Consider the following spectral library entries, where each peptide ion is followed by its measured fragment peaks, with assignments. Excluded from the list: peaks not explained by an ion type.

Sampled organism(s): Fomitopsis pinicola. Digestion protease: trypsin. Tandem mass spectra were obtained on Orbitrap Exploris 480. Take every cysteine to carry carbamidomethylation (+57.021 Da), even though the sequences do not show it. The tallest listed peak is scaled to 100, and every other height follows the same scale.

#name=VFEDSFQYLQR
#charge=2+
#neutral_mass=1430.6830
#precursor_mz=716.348
m/z	Relative (%)	Ion
120.081	100.0	imm F
136.076	34.7	imm Y
175.120	29.4	y1
219.149	83.1	a2
247.146	18.3	b2
579.321	19.2	y4
707.385	23.4	y5
854.456	28.5	y6
941.476	29.2	y7
1056.513	32.2	y8
1185.551	67.2	y9
END
Probability: 0.99

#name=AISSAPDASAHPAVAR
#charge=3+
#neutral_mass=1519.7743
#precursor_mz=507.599
m/z	Relative (%)	Ion
157.061	12.9	internal SS-H2O
157.133	100.0	a2
175.073	4.0	internal SS
175.119	16.6	y1
185.128	22.3	b2
213.087	16.2	internal PD
284.124	9.2	internal APD
440.245	12.9	y9++
442.194	5.4	internal PDASA
513.314	47.8	y5
537.280	5.8	y11-H2O++
546.282	53.2	y11++
650.374	16.9	y6
721.410	8.9	y7
808.442	21.0	y8
879.478	14.5	y9
994.500	12.1	y10
1091.565	17.4	y11
END
Probability: 0.99

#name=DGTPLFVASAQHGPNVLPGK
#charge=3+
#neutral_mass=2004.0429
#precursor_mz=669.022
m/z	Relative (%)	Ion
120.081	11.8	imm F
129.102	26.3	y1-H2O
173.056	12.1	b2
204.135	16.1	y2
274.104	10.5	b3
301.187	100.0	y3
358.213	21.6	internal PLF
459.762	9.4	y9++
638.347	9.0	y13++
687.874	9.6	y14++
761.414	20.2	y15++
781.451	12.9	y8
1204.631	9.0	y12
END
Probability: 0.99